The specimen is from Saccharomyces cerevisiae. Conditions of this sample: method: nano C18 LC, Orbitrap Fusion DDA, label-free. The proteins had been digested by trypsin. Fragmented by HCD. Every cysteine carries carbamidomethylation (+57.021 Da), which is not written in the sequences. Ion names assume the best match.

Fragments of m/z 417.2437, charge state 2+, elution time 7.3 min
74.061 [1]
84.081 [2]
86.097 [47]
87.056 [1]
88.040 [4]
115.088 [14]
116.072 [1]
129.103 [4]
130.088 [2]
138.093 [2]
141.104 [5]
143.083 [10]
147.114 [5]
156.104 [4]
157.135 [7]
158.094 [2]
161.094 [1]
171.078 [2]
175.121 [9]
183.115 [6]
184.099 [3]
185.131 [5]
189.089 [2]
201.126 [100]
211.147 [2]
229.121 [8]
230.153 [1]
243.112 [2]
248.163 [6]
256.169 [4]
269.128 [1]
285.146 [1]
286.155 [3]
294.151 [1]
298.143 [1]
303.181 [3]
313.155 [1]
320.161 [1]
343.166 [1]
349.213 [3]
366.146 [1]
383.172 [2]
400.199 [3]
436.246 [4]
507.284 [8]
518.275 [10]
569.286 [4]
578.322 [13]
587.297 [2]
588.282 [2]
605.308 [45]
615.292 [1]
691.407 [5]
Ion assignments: immonium T 74.06, immonium K-NH3 84.08, immonium L/I 86.10, a2 115.09, y1-H2O 129.10, y1-NH3 130.09, b2 143.08, y1 147.11, y2-H2O 230.15, y2 248.16, b3 256.17, y3 349.21, y4 436.25, y5 507.28, y6 578.32, y7 691.41
Top candidate: AALAASTTK (prob. 99%)
Modifications: none
Formula: C35H64N10O13
Precursor mass error: +8.9 ppm
Matched intensity: 34%
Bonds covered: 7 of 8
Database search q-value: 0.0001
Protein match: Homoserine dehydrogenase (HOM6, P31116)
Precursor neutral mass: 832.473 Da